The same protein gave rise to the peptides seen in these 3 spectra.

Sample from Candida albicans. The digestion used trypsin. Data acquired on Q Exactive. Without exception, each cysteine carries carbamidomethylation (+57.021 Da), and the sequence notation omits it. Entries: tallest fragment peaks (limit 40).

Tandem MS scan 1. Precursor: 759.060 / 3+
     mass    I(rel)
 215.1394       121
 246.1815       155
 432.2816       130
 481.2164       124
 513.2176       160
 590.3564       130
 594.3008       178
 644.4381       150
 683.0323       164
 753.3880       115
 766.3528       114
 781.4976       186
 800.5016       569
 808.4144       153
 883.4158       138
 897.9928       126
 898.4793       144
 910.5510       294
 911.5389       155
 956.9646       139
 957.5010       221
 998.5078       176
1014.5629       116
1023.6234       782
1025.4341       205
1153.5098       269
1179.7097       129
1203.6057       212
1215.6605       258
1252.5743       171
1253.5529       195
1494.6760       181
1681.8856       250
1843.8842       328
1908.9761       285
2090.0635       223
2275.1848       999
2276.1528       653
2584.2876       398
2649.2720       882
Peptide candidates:
  GATHNLGDGSDAGVIEHLVSVVK - 99%
Explained peaks: 246.1815 = y2+, 432.2816 = y4+, 481.2164 = b5+, 513.2176 = b11++, 590.3564 = y11++, 594.3008 = b6+, 644.4381 = y6+, 753.3880 = precursor-NH3+++, 766.3528 = b8+, 781.4976 = y7+, 897.9928 = y18++, 910.5510 = y8+, 956.9646 = b20-H2O++, 1023.6234 = y9+, 1025.4341 = b11+, 1153.5098 = b13+, 1179.7097 = y11+, 1252.5743 = b14+, 1494.6760 = b16+, 1681.8856 = y17+, 1843.8842 = b19+, 1908.9761 = y19+, 2275.1848 = precursor+

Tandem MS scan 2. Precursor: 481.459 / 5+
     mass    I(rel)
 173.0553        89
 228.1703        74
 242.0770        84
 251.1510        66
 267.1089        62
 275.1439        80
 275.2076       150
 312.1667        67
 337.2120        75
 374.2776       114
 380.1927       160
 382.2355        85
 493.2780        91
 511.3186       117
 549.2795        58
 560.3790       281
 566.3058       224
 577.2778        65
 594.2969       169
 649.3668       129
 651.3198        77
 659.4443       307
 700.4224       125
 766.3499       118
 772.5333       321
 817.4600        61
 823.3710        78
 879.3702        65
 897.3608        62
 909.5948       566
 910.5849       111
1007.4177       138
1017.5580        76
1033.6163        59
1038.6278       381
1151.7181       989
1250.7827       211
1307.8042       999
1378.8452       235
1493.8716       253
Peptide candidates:
  GATHNLGDGSDAGVIEHLVSVVKK - 99%
Explained peaks: 173.0553 = int(GD), 228.1703 = int(VK), 251.1510 = int(HL), 267.1089 = int(EH), 275.2076 = y2+, 374.2776 = y3+, 380.1927 = int(IEH), 493.2780 = int(IEHL), 560.3790 = y5+, 566.3058 = a6+, 577.2778 = b6-NH3+, 594.2969 = b6+, 651.3198 = b7+, 659.4443 = y6+, 766.3499 = b8+, 772.5333 = y7+, 823.3710 = b9+, 909.5948 = y8+, 1007.4177 = b11-H2O+, 1038.6278 = y9+, 1151.7181 = y10+, 1250.7827 = y11+, 1307.8042 = y12+, 1378.8452 = y13+, 1493.8716 = y14+

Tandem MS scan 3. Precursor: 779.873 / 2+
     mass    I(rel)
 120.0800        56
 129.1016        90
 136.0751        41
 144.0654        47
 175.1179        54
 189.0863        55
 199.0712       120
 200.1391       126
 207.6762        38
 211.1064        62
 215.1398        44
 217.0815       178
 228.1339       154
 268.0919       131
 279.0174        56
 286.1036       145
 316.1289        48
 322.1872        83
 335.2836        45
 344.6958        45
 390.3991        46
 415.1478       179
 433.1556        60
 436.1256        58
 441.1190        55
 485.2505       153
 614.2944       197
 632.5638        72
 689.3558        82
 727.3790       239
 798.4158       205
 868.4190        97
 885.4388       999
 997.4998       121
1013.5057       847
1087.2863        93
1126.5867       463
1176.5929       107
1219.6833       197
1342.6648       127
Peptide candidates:
  DTSELQSAIEYFR - 99%
Explained peaks: 120.0800 = immonium F, 136.0751 = immonium Y, 175.1179 = y1+, 189.0863 = a2+, 199.0712 = b2-H2O+, 217.0815 = b2+, 286.1036 = b3-H2O+, 322.1872 = y2+, 415.1478 = b4-H2O+, 433.1556 = b4+, 485.2505 = y3+, 614.2944 = y4+, 727.3790 = y5+, 798.4158 = y6+, 868.4190 = y7-NH3+, 885.4388 = y7+, 1013.5057 = y8+, 1126.5867 = y9+, 1342.6648 = y11+

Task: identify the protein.
DUF1749-domain-containing protein (CAALFM_C302090CA, A0A1D8PJC7).

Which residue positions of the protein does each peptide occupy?
DTSELQSAIEYFR (94-106), GATHNLGDGSDAGVIEHLVSVVK (285-307), GATHNLGDGSDAGVIEHLVSVVKK (285-308).

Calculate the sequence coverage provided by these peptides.
That is 37 of 313 residues, so 12%.